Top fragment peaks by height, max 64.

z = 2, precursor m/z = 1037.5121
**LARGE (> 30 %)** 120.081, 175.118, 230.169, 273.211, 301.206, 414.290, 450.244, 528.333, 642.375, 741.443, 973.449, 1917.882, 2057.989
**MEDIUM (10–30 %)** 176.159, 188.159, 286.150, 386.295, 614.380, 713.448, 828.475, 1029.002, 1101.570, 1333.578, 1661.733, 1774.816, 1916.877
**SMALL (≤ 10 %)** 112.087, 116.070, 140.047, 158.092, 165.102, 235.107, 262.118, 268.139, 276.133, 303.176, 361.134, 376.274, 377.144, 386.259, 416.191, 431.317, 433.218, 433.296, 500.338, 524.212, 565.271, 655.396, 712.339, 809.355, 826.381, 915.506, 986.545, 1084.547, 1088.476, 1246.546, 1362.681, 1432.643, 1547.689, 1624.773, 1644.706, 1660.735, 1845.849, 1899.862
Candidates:
* [TMT6plex]-ALNNVSSADFNFDFQR	99%
Calculated mass: 2073.0119 Da | Precursor mass error: -1.1 ppm | Cleavages seen: 15 of 15 | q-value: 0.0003 | Precursor neutral mass: 2073.010 Da
Matched peaks: immonium R-NH3 = 112.087; immonium F = 120.081; y1-NH3+ = 158.092; y1+ = 175.118; tag ion = 230.169; internal-FN = 262.118; a1+ = 273.211; internal-FQ = 276.133; y2-NH3+ = 286.150; b1+ = 301.206; y2+ = 303.176; internal-SSAD = 361.134; internal-DFN = 377.144; a2+ = 386.295; b2+ = 414.290; y3-NH3+ = 433.218; y3+ = 450.244; a3+ = 500.338; internal-DFNF = 524.212; b3+ = 528.333; y4+ = 565.271; a4+ = 614.380; b4+ = 642.375; y5+ = 712.339; a5+ = 713.448; b5+ = 741.443; y6-NH3+ = 809.355; y6+ = 826.381; b6+ = 828.475; b7+ = 915.506; y7+ = 973.449; b8+ = 986.545; precursor-NH3++ = 1029.002; b9-NH3+ = 1084.547; y8+ = 1088.476; b9+ = 1101.570; y10+ = 1246.546; y11+ = 1333.578; b11+ = 1362.681; y12+ = 1432.643; b13+ = 1624.773; y14+ = 1660.735

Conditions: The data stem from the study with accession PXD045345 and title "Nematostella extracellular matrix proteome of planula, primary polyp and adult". Organism: Nematostella vectensis. Sample conditions: material: decellularized mesoglea (extracellular matrix). Digestion protease: trypsin. The mass spectrometer was Q Exactive.